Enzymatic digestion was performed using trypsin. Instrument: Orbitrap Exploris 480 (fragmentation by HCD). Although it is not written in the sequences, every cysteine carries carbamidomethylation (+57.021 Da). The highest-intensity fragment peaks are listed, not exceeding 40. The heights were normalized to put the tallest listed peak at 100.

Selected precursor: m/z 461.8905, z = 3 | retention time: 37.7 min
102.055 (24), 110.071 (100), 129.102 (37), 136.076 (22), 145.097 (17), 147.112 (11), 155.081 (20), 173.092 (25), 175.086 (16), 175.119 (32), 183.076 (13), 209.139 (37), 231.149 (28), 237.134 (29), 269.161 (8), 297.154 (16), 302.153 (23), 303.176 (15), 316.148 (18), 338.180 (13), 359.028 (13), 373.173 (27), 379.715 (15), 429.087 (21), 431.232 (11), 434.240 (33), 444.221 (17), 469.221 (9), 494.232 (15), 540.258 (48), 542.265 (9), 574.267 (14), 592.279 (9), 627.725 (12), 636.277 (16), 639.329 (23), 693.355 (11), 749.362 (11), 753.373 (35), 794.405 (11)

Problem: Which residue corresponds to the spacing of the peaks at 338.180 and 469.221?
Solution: Gap of 131.041 observed, consistent with residue mass 131.040 for methionine (M).

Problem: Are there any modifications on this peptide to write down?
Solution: No, none to report.

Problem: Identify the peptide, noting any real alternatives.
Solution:
1. HVAEGHNVAMYR (0.99)

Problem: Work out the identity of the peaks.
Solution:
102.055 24 immonium E
110.071 100 immonium H
129.102 37 ?
136.076 22 immonium Y
145.097 17 ?
147.112 11 ?
155.081 20 ?
173.092 25 ?
175.086 16 ?
175.119 32 y1
183.076 13 ?
209.139 37 a2
231.149 28 ?
237.134 29 b2
269.161 8 ?
297.154 16 ?
302.153 23 VAM internal
303.176 15 ?
316.148 18 b6++
338.180 13 y2
359.028 13 ?
373.173 27 b7++
379.715 15 ?
429.087 21 ?
431.232 11 ?
434.240 33 ?
444.221 17 ?
469.221 9 y3
494.232 15 b5
540.258 48 y4
542.265 9 ?
574.267 14 y10++
592.279 9 ?
627.725 12 ?
636.277 16 ?
639.329 23 y5
693.355 11 ?
749.362 11 ?
753.373 35 y6
794.405 11 ?

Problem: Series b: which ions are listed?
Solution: b2, b5, b6 and b7.

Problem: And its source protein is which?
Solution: Putative hydro-lyase RL2444 (RL2444, Q1MGI5, Rhizobium johnstonii), residues 141 to 152 (other genes whose proteins hold it: 2).